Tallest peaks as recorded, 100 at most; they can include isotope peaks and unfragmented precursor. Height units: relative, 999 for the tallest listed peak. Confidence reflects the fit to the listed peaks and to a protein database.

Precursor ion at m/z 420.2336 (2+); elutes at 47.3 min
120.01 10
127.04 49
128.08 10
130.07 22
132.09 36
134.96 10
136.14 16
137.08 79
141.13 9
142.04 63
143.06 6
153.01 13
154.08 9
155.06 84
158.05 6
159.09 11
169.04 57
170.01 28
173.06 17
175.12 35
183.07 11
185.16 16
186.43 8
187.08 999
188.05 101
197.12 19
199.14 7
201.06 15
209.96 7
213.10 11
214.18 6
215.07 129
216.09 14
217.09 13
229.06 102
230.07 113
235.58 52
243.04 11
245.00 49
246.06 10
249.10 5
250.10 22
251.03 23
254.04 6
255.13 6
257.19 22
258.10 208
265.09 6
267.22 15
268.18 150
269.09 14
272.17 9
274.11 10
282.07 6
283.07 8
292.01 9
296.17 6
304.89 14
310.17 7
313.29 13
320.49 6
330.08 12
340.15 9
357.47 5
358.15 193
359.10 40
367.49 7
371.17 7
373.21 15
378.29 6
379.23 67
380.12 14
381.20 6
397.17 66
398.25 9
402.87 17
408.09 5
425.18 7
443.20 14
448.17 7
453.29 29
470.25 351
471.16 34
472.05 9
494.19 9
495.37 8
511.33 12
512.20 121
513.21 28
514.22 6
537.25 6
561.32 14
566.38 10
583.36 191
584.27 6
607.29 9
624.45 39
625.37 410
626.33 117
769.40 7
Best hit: DVLDELK[Label:13C(6)15N(2)]
Estimated confidence: very strong
Molecular formula: C30[13C]6H62N6[15N]2O14 | Calculated mass: 838.4527 Da | Error: -0.1 ppm | Explained intensity: 48% | Backbone bonds with an ion: 5 of 6 | Source protein: Eukaryotic translation initiation factor 2 subunit alpha (SUI2, P20459) | Protein positions: 164-170 | Precursor neutral mass: 838.453 Da
Peak labels: 155.06 y1; 268.18 y2; 397.17 y3; 512.20 y4; 625.37 y5; 215.07 b2; 137.08 y1-H2O; 250.10 y2-H2O; 379.23 y3-H2O; 187.08 a2; 380.12 y3-H2O 13C; 398.25 y3 13C; 513.21 y4 13C; 626.33 y5 13C

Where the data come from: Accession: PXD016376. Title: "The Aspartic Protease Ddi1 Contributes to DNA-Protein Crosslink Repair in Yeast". The analysed material came from Saccharomyces cerevisiae. Proteolysis: trypsin. Spectra were recorded on Orbitrap Fusion using HCD fragmentation. The fragment scans are low resolution (about ±0.5 m/z).